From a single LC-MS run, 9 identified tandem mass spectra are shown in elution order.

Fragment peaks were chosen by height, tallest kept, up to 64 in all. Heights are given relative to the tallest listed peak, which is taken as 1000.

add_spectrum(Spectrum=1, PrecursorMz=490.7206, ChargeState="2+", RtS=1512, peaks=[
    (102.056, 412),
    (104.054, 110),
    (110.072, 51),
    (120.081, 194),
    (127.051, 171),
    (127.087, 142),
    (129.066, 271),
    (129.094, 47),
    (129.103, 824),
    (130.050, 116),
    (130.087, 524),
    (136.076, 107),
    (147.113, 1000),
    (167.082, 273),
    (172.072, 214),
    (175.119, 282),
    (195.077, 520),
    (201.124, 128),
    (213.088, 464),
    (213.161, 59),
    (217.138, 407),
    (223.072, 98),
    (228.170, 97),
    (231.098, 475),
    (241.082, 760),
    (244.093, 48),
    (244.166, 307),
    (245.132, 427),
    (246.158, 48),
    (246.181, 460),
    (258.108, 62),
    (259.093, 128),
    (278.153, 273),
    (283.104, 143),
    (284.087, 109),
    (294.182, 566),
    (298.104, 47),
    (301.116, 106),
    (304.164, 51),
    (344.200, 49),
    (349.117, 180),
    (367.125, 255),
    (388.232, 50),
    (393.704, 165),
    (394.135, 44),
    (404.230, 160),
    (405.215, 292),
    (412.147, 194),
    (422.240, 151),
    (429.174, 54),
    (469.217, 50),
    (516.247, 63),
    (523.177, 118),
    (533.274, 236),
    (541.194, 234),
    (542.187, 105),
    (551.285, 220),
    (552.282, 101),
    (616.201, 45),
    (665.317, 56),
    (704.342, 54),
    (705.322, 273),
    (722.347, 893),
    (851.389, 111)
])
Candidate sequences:
1. EEGNEQFK - almost certain
Peak identities: 102.056 = a(1), 120.081 = imm(F), 129.103 = y(1)-H2O, 130.087 = y(1)-NH3, 147.113 = y(1), 172.072 = internal-GN, 231.098 = a(2), 241.082 = b(2)-H2O, 244.093 = internal-NE, 258.108 = internal-EQ, 259.093 = b(2), 283.104 = internal-EGN-H2O, 294.182 = y(2), 298.104 = b(3)-H2O, 301.116 = internal-EGN, 404.230 = y(3)-H2O, 405.215 = y(3)-NH3, 412.147 = b(4)-H2O, 422.240 = y(3), 429.174 = internal-GNEQ, 533.274 = y(4)-H2O, 541.194 = b(5)-H2O, 551.285 = y(4), 704.342 = y(6)-H2O, 705.322 = y(6)-NH3, 722.347 = y(6), 851.389 = y(7)

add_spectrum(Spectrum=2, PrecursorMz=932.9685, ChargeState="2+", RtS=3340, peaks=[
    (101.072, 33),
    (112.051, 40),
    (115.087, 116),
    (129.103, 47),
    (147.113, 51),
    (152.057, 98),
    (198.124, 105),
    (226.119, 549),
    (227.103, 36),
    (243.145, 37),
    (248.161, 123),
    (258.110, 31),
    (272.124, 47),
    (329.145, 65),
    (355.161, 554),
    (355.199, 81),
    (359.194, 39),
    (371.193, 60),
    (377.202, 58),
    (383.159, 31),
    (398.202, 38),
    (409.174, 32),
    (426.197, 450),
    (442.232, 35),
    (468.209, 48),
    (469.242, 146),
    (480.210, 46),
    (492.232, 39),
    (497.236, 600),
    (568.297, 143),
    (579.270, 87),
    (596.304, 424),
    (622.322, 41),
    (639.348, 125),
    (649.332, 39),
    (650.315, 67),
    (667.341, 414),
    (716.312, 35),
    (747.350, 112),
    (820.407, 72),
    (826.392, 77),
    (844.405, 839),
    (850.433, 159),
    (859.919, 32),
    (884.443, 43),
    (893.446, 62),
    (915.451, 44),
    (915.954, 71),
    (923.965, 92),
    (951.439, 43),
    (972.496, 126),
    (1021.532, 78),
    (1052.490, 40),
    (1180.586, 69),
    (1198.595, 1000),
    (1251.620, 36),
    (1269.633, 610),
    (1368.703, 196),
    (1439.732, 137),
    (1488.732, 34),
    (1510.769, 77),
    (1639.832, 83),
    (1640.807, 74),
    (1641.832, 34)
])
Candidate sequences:
1. PQEAAVAPEKPPASDETK - almost certain
Peak identities: 101.072 = imm(Q), 129.103 = y(1)-H2O, 147.113 = y(1), 198.124 = a(2), 226.119 = b(2), 227.103 = internal-PE, 248.161 = y(2), 258.110 = internal-QE, 272.124 = internal-EAA, 329.145 = internal-QEA, 355.161 = b(3), 355.199 = internal-PEK, 359.194 = y(3)-H2O, 371.193 = internal-EAAV, 377.202 = y(3), 398.202 = a(4), 409.174 = b(4)-NH3, 426.197 = b(4), 468.209 = internal-PPASD, 469.242 = a(5), 480.210 = b(5)-NH3, 492.232 = y(4), 497.236 = b(5), 579.270 = y(5), 596.304 = b(6), 639.348 = a(7), 649.332 = b(7)-H2O, 650.315 = b(7)-NH3, 667.341 = b(7), 747.350 = y(7), 820.407 = y(16)^2+, 826.392 = y(8)-H2O, 844.405 = y(8), 859.919 = b(17)^2+, 884.443 = y(17)^2+, 893.446 = b(9), 923.965 = precursor-H2O^2+, 972.496 = y(9), 1021.532 = b(10), 1180.586 = y(11)-H2O, 1198.595 = y(11), 1251.620 = y(12)-H2O, 1269.633 = y(12), 1368.703 = y(13), 1439.732 = y(14), 1488.732 = b(15), 1510.769 = y(15), 1639.832 = y(16)

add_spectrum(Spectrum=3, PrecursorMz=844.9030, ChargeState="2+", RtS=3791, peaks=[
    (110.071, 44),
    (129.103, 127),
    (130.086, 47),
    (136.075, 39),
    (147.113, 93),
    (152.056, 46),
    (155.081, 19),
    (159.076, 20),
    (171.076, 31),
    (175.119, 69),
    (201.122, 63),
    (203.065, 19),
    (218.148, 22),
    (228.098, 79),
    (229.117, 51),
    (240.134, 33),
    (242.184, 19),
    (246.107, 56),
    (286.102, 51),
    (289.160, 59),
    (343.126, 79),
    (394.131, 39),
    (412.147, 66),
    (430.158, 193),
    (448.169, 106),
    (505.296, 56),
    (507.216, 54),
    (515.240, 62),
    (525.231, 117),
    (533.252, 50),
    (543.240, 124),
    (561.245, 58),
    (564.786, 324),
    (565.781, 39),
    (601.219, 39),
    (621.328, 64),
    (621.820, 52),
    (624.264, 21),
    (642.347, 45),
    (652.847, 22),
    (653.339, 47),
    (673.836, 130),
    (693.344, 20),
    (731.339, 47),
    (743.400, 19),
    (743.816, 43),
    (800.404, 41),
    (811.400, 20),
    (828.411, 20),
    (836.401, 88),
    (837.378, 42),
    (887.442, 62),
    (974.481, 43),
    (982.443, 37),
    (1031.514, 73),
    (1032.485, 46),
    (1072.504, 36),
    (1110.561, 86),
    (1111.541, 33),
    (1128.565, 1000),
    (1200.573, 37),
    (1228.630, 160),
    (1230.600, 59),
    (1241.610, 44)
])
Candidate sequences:
1. DSTGSLPGSGSTHGTSLK - almost certain
Peak identities: 110.071 = imm(H), 129.103 = y(1)-H2O, 130.086 = y(1)-NH3, 147.113 = y(1), 155.081 = internal-PG, 159.076 = internal-TG, 201.122 = internal-SL, 203.065 = b(2), 228.098 = internal-STG-H2O, 242.184 = y(2)-H2O, 246.107 = internal-STG, 286.102 = b(3)-H2O, 343.126 = b(4)-H2O, 430.158 = b(5)-H2O, 448.169 = b(5), 505.296 = y(5), 533.252 = a(6), 543.240 = b(6)-H2O, 561.245 = b(6), 564.786 = y(12)^2+, 621.328 = y(13)^2+, 642.347 = y(6), 693.344 = y(15)^2+, 743.400 = y(7), 836.401 = precursor-NH3^2+, 887.442 = y(9), 974.481 = y(10), 1031.514 = y(11), 1110.561 = y(12)-H2O, 1111.541 = y(12)-NH3, 1128.565 = y(12)

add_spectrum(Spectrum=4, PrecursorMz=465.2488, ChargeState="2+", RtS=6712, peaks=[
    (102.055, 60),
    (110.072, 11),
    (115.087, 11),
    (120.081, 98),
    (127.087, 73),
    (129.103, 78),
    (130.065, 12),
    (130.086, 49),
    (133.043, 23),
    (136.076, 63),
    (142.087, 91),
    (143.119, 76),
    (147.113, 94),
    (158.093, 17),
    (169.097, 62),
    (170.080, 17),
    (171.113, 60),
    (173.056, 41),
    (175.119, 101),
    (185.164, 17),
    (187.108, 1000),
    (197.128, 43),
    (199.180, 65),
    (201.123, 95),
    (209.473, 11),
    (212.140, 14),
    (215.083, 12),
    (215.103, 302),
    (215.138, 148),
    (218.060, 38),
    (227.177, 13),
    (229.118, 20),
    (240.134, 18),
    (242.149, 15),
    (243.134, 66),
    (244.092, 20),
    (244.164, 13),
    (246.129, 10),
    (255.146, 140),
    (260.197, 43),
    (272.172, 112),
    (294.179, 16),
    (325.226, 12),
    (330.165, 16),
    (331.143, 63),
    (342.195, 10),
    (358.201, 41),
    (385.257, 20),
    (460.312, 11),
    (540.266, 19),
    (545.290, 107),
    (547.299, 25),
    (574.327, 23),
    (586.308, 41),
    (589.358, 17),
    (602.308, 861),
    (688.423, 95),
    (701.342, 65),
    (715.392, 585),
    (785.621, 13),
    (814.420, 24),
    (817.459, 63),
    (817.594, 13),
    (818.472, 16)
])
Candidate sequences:
1. DVIGC[+57.0215]LPR - almost certain
Peak identities: 133.043 = imm(C(cam)), 143.119 = internal-IG-CO, 158.093 = y(1)-NH3, 171.113 = internal-IG, 175.119 = y(1), 187.108 = a(2), 215.103 = b(2), 218.060 = internal-GC[+57.0215], 255.146 = y(2)-NH3, 272.172 = y(2), 331.143 = internal-IGC[+57.0215], 358.201 = y(6)^2+, 385.257 = y(3), 545.290 = y(4), 602.308 = y(5), 715.392 = y(6)

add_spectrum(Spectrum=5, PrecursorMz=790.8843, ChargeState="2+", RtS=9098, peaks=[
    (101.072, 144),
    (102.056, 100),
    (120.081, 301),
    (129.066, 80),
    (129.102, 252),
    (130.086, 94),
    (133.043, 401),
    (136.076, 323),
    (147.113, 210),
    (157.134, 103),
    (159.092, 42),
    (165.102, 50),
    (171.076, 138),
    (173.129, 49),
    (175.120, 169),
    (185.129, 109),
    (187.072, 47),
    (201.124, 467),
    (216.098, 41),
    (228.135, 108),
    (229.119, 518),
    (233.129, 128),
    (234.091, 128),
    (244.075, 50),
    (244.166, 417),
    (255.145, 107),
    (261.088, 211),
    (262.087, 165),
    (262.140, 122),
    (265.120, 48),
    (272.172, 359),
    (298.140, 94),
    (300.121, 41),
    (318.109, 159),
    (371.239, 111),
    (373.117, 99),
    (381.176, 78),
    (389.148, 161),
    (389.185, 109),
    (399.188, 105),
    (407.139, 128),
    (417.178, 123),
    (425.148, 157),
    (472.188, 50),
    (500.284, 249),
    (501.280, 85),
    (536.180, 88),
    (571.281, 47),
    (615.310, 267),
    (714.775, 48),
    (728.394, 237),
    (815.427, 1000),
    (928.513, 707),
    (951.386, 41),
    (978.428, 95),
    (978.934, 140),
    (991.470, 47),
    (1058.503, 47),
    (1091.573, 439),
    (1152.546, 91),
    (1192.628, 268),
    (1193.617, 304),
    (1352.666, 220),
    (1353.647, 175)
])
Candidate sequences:
1. VEC[+57.0215]TYISIDQ[+0.9840]VPR - almost certain
Peak identities: 102.056 = imm(E), 133.043 = imm(C(cam)), 136.076 = imm(Y), 175.120 = y(1), 201.124 = a(2), 229.119 = b(2), 234.091 = internal-C[+57.0215]T-CO, 244.075 = internal-C[+57.0215]T-H2O, 255.145 = y(2)-NH3, 262.087 = internal-C[+57.0215]T, 265.120 = internal-TY, 272.172 = y(2), 371.239 = y(3), 389.148 = b(3), 407.139 = internal-C[+57.0215]TY-H2O, 425.148 = internal-C[+57.0215]TY, 472.188 = b(4)-H2O, 500.284 = y(4), 615.310 = y(5), 728.394 = y(6), 815.427 = y(7), 928.513 = y(8), 1091.573 = y(9), 1192.628 = y(10), 1352.666 = y(11)

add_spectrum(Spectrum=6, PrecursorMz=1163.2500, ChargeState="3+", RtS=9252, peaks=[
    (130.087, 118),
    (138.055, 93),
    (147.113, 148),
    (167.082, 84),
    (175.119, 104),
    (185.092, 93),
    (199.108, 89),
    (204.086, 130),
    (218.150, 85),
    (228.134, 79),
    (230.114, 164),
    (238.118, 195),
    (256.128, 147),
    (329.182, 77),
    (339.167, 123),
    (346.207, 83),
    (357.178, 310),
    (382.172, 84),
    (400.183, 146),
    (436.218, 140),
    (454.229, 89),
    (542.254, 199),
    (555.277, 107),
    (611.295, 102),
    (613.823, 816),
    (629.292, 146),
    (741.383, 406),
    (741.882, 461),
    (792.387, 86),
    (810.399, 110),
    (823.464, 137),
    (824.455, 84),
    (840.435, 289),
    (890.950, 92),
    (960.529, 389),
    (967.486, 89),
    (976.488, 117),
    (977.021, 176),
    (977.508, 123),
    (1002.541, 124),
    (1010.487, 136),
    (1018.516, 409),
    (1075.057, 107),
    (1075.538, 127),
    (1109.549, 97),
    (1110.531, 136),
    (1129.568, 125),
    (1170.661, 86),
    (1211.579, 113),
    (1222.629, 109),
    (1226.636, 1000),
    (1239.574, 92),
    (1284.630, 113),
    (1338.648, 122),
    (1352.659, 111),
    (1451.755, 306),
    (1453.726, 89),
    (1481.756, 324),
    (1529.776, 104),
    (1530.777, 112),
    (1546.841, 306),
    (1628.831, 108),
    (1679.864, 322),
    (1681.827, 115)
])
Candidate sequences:
1. TQPSSQPLQSGQVLPSATPTPSAPPTSQQELQAK picked at isotope +1 - highly likely
Peak identities: 130.087 = y(1)-NH3, 147.113 = y(1), 167.082 = internal-PS-H2O, 185.092 = internal-PS, 199.108 = internal-TP, 218.150 = y(2), 228.134 = internal-QV, 230.114 = b(2), 238.118 = internal-PSA-H2O, 256.128 = internal-PSA, 329.182 = y(3)-NH3, 346.207 = y(3), 357.178 = internal-PSAT, 400.183 = internal-QPSS, 454.229 = internal-PSATP, 542.254 = internal-PTSQQ, 555.277 = internal-PSATPT, 613.823 = y(11)^2+, 629.292 = b(6), 741.383 = y(14)^2+, 741.882 = y(14)^2+ isotope, 840.435 = y(16)^2+, 890.950 = y(17)^2+, 967.486 = b(9), 1018.516 = y(20)^2+, 1075.057 = y(21)^2+, 1129.568 = y(10), 1226.636 = y(11), 1239.574 = b(12), 1338.648 = b(13), 1451.755 = b(14), 1481.756 = y(14), 1530.777 = b(15)-H2O, 1679.864 = y(16)

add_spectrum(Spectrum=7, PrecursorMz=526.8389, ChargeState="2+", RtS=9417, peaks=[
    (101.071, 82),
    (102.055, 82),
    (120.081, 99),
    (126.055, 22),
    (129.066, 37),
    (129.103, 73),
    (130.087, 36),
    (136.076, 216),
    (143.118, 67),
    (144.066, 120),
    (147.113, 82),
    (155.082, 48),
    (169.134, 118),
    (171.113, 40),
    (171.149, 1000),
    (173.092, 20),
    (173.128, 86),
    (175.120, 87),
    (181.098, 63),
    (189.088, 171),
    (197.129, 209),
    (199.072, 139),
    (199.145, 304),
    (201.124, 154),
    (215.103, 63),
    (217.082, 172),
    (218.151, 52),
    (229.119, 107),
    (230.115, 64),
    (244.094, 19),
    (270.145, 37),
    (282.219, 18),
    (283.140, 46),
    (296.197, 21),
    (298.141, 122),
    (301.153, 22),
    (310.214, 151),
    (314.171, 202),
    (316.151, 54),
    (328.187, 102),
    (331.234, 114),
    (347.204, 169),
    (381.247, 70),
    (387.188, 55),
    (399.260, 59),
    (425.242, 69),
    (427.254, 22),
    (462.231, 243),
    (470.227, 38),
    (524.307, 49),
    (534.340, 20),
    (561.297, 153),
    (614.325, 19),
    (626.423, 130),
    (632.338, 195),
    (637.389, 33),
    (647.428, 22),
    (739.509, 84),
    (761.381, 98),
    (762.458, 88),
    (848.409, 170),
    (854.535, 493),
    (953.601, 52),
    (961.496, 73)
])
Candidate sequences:
1. VVN[+0.9840]IVPVIAK - almost certain
Peak identities: 129.103 = y(1)-H2O, 130.087 = y(1)-NH3, 147.113 = y(1), 171.149 = a(2), 199.145 = b(2), 201.124 = y(2)-NH3, 218.151 = y(2), 296.197 = internal-VPV, 310.214 = internal-IVP, 314.171 = b(3), 328.187 = internal-VN[+0.9840]I, 331.234 = y(3), 381.247 = internal-PVIA, 399.260 = a(4), 425.242 = internal-N[+0.9840]IVP, 427.254 = b(4), 626.423 = y(6), 739.509 = y(7), 854.535 = y(8), 953.601 = y(9)

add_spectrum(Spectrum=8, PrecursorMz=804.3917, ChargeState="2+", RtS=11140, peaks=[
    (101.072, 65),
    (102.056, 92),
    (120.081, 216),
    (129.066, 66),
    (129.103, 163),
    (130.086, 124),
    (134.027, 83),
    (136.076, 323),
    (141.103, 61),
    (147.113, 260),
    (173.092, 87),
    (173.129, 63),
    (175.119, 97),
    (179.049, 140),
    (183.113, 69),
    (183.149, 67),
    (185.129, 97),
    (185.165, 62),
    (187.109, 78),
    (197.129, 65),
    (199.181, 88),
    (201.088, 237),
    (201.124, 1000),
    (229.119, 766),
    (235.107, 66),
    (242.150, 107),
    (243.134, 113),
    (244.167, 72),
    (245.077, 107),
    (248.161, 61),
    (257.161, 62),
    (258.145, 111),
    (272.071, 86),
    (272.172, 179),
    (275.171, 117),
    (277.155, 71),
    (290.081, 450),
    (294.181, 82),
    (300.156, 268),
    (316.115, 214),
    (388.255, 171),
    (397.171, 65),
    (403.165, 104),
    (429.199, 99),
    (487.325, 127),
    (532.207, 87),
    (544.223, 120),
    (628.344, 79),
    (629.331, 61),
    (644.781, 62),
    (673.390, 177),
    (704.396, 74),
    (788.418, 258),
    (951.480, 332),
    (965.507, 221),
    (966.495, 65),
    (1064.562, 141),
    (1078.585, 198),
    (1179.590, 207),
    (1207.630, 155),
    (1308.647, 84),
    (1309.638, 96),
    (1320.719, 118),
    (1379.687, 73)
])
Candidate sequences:
1. DLAEDLYDGQ[+0.9840]VLQK - almost certain
Peak identities: 101.072 = imm(Q), 102.056 = imm(E), 129.103 = y(1)-H2O, 130.086 = y(1)-NH3, 136.076 = imm(Y), 147.113 = y(1), 173.092 = internal-AE-CO, 185.129 = internal-LA, 201.088 = internal-AE, 201.124 = a(2), 229.119 = b(2), 242.150 = internal-LQ, 245.077 = internal-ED, 257.161 = y(2)-H2O, 258.145 = y(2)-NH3, 275.171 = y(2), 277.155 = internal-LY, 300.156 = b(3), 316.115 = internal-AED, 388.255 = y(3), 429.199 = b(4), 487.325 = y(4), 544.223 = b(5), 673.390 = y(6), 788.418 = y(7), 951.480 = y(8), 1064.562 = y(9), 1179.590 = y(10), 1308.647 = y(11)

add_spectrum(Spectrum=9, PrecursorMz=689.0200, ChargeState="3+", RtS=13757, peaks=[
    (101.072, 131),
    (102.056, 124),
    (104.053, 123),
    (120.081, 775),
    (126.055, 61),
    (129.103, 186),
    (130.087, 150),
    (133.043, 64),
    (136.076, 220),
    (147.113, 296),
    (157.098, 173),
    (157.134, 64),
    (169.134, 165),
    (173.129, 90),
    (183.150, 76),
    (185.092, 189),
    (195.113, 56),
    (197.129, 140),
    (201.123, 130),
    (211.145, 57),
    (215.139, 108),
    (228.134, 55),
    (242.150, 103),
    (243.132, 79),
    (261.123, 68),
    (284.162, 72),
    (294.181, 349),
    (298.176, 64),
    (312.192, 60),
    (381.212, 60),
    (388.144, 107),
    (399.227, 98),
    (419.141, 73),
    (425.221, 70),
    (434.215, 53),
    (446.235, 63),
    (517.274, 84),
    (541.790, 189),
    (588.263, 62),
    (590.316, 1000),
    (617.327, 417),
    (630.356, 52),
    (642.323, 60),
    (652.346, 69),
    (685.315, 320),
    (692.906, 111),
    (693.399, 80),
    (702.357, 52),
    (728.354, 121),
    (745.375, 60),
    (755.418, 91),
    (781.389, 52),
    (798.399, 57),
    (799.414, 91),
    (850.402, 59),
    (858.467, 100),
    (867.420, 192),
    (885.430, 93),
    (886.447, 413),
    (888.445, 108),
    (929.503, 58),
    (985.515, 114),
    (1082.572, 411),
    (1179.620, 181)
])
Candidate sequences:
1. SPITGNDLSPPVSFNLMFK picked at isotope +1 - highly likely
Peak identities: 104.053 = imm(M), 120.081 = imm(F), 129.103 = y(1)-H2O, 130.087 = y(1)-NH3, 147.113 = y(1), 157.098 = a(2), 169.134 = internal-PV-CO, 173.129 = internal-LS-CO, 183.150 = internal-PI-CO, 185.092 = b(2), 195.113 = internal-PP, 197.129 = internal-PV, 201.123 = internal-LS, 211.145 = internal-PI, 215.139 = internal-IT, 228.134 = internal-NL, 284.162 = internal-PVS, 294.181 = y(2), 298.176 = b(3), 312.192 = internal-PIT, 381.212 = b(4)-H2O, 388.144 = internal-TGND, 399.227 = b(4), 425.221 = y(3), 541.790 = y(9)^2+, 590.316 = y(10)^2+, 642.323 = internal-PPVSFN, 652.346 = y(5), 685.315 = b(7), 798.399 = b(8), 799.414 = y(6), 867.420 = b(9)-H2O, 885.430 = b(9), 886.447 = y(7), 985.515 = y(8), 1082.572 = y(9), 1179.620 = y(10)

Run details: Species sampled: Homo sapiens. Sample details: material: cells; extract: HLA class I bound peptides (immunoprecipitation); fraction: SCX fraction 1. Fragmented using HCD.